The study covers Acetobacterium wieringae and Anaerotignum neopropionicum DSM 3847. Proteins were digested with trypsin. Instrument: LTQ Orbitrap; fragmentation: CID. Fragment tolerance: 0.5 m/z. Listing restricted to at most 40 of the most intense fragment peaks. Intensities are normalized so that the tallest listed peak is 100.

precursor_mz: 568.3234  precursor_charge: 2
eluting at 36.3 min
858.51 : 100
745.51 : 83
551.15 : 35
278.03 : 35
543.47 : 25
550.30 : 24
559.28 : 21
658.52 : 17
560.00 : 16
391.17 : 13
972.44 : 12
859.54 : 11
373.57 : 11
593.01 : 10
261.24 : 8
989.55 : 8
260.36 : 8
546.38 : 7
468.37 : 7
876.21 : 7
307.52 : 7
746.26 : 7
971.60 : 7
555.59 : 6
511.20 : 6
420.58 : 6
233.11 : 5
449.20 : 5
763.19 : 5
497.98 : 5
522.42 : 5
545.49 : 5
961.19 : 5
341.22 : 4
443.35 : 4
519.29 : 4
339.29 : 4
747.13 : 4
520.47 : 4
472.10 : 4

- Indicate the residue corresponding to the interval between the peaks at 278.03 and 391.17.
  Peak-to-peak difference 113.14; matches leucine or isoleucine (L/I), residue mass 113.08.

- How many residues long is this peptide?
  Residue count: 10.

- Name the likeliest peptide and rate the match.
  YNLSDGILIK
Conf.: 0.99

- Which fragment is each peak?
  858.51 → y8
745.51 → y7
278.03 → b2
543.47 → y5
559.28 → precursor-H2O^2
658.52 → y6
391.17 → b3
972.44 → y9 or b9-NH3
859.54 → y8 M+1
373.57 → y7^2 or y3
593.01 → b5
261.24 → b2-NH3
989.55 → b9
260.36 → y2
468.37 → y4-H2O
971.60 → b9-H2O
763.19 → b7